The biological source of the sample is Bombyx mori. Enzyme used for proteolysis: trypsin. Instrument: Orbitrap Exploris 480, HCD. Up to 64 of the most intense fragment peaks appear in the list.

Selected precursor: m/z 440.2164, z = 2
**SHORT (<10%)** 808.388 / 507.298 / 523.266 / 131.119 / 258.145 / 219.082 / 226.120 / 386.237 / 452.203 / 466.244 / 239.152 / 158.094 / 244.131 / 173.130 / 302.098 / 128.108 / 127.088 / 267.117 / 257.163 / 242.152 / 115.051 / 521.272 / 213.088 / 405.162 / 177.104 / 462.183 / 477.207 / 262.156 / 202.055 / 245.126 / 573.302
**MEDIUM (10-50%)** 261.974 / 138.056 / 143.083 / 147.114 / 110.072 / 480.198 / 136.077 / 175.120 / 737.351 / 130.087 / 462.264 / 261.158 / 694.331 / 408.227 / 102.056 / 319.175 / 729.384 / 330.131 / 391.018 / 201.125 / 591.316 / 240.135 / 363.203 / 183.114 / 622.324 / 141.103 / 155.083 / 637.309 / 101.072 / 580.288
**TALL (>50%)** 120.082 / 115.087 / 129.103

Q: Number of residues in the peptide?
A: Residue count: 8.

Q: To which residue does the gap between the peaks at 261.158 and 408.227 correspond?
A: gap=147.069; residue=phenylalanine (F); residue mass=147.068

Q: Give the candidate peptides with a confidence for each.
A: AADDVFNK
Confidence: confident

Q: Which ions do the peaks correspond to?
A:
Imm-F: 120.082
a2+: 115.087
y1-H2O+: 129.103
b2+: 143.083
y1+: 147.114
y6+: 737.351
y1-NH3+: 130.087
y2+: 261.158
y3+: 408.227
internal DDV: 330.131
y5+: 622.324
y7+: 808.388
y4+: 507.298
y2-NH3+: 244.131
internal ADD: 302.098
Probable second peptide in the scan: HGGGGGGFGGGGFGSR (3+), giving y1+ 175.120, y3+ 319.175, y4+ 466.244, b7+ 480.198, y5+ 523.266, y6+ 580.288, y7+ 637.309, y8+ 694.331